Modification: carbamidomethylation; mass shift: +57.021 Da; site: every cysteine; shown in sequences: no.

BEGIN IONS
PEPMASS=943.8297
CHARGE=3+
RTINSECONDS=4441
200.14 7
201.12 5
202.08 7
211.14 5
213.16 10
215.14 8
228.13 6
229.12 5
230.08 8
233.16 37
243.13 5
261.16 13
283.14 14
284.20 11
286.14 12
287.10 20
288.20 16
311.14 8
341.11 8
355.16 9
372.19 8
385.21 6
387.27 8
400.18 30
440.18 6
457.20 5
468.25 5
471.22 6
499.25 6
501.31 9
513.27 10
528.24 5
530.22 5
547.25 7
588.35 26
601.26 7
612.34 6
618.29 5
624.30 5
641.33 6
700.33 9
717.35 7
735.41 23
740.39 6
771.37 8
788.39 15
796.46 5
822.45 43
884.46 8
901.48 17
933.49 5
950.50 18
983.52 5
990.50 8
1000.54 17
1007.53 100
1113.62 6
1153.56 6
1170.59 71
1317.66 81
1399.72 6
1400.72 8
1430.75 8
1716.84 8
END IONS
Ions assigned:
| m/z | ion |
|---|---|
| 1007.53 | y9 |
| 1317.66 | y11 |
| 1170.59 | y10 |
| 822.45 | y7 |
| 233.16 | a2 |
| 400.18 | internal IGND |
| 588.35 | y5 |
| 735.41 | y6 |
| 287.10 | internal GND |
| 950.50 | y8 |
| 901.48 | b9 |
| 1000.54 | b10 |
| 288.20 | y2 |
| 788.39 | b8 |
| 283.14 | internal FY-CO |
| 261.16 | b2 |
| 286.14 | internal DAV |
| 284.20 | internal VAL |
| 213.16 | internal LV |
| 700.33 | b7-NH3 |
| 501.31 | y4 |
| 771.37 | b8-NH3 |
| 990.50 | y9-NH3 |
| 230.08 | internal ND |
| 1716.84 | y15 |
| 1400.72 | b14 isotope |
| 387.27 | y3 |
| 1430.75 | y12 |
| 884.46 | b9-NH3 |
| 311.14 | internal FY |
| 547.25 | b5 |
| 200.14 | internal NI-CO |
| 717.35 | b7 |
| 202.08 | internal SN |
| 601.26 | b6-NH3 |
| 1399.72 | b14 |
| 228.13 | internal NI |
| 1113.62 | b11 |
| 385.21 | internal VLGD |
| 1153.56 | y10-NH3 |
| 530.22 | b5-NH3 |
| 983.52 | b10-NH3 |
| 618.29 | b6 |
| 933.49 | y8-NH3 |
Potential peptides:
#1 FIGNDAVALVLGDNIFYGQSFSNVLR	0.99
PTMs: none
Precursor error: +6.2 ppm
Intensity explained: 85%
Cleavages seen: 19 of 25
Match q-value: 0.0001
Residues whose order the peaks leave open: F1-I2, G3-D5, G12-N14, L25-R26

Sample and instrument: The sample was prepared from Roseburia intestinalis L1-82. Protein digestion was performed with trypsin. Spectra were acquired by HCD fragmentation; the instrument was Q Exactive.